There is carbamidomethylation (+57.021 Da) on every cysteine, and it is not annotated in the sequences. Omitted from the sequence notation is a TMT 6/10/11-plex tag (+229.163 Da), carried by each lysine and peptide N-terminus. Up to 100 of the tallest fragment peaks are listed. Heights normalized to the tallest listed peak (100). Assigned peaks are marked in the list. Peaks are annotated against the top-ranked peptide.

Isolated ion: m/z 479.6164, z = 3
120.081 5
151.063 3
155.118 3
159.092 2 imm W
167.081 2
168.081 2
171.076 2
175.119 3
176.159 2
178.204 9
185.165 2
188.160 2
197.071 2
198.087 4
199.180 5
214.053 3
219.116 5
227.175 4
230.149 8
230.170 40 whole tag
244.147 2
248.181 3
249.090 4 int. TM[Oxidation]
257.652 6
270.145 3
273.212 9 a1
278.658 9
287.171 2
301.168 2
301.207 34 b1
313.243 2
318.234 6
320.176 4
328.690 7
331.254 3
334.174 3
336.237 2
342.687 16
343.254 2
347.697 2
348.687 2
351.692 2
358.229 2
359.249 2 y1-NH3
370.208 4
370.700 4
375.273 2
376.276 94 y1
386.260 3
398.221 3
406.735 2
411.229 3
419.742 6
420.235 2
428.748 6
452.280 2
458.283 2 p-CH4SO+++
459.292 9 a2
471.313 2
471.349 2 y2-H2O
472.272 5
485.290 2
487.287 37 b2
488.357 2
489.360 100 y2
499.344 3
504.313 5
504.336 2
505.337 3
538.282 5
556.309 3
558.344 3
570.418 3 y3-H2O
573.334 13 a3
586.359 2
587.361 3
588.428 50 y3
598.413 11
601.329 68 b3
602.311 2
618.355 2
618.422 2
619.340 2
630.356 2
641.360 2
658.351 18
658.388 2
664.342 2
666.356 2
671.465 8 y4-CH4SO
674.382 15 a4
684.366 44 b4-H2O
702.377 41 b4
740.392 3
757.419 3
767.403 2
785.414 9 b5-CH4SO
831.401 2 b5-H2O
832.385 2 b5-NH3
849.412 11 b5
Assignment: AWNTM[Oxidation]VLK
Estimated confidence: almost certain
Modified residues: oxidation on M5; Order not shown by the fragments: none

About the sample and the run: The sample was sourced from Mus musculus. Sample conditions: run type: fraction series; material: liver; genotype: Hlcs floxed; time: 24 h fasted; tmt mix: eGFP-injected control and iCre-injected Hlcs liver knockout; fraction: 12. The peptides come from proteins digested with trypsin. Run on Orbitrap Fusion Lumos, fragmented with HCD.